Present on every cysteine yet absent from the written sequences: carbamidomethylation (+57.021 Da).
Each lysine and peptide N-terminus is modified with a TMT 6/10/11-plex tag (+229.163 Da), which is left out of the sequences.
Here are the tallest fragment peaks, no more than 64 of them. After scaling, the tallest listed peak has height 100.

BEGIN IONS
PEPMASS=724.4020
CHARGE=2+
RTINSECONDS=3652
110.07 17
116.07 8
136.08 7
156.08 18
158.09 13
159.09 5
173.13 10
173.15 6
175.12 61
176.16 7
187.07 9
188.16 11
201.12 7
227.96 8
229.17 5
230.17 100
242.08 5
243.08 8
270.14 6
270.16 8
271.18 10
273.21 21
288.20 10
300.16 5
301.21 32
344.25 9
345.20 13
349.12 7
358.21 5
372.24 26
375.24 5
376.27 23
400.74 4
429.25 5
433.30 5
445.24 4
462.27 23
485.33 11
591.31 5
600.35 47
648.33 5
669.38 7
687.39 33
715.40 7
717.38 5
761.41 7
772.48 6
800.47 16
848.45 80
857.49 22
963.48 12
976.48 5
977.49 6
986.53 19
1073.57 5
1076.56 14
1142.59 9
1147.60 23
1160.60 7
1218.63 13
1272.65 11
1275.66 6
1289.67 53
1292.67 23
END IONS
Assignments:
175.12 → y1
288.20 → y2
375.24 → y3
462.27 → y4
591.31 → y5
648.33 → y6
761.41 → y7
848.45 → y8
963.48 → y9
1076.56 → y10
1147.60 → y11
301.21 → b1
372.24 → b2
485.33 → b3
600.35 → b4
687.39 → b5
800.47 → b6
857.49 → b7
986.53 → b8
1073.57 → b9
1160.60 → b10
158.09 → y1-17
271.18 → y2-17
358.21 → y3-17
445.24 → y4-17
669.38 → b5-18
1142.59 → b10-18
273.21 → a1
344.25 → a2
772.48 → a6
715.40 → prec-18^2+
173.13 → internal SL-28
187.07 → internal GE
201.12 → internal SL
300.16 → internal ALD
230.17 → whole tag
Suggested sequence: AALDSLGESSLR
Est. probability: 0.99
Mods: only the fixed ones
Precursor error: +0.9 ppm
Intensity explained: 70%
Protein: Chromatin-remodeling complex ATPase chain Iswi (Iswi, Q24368)

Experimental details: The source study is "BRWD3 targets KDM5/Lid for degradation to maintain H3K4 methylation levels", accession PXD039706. Origin (species): Drosophila melanogaster. Digestion: trypsin. Mass spectrometer Orbitrap Fusion, fragmentation HCD.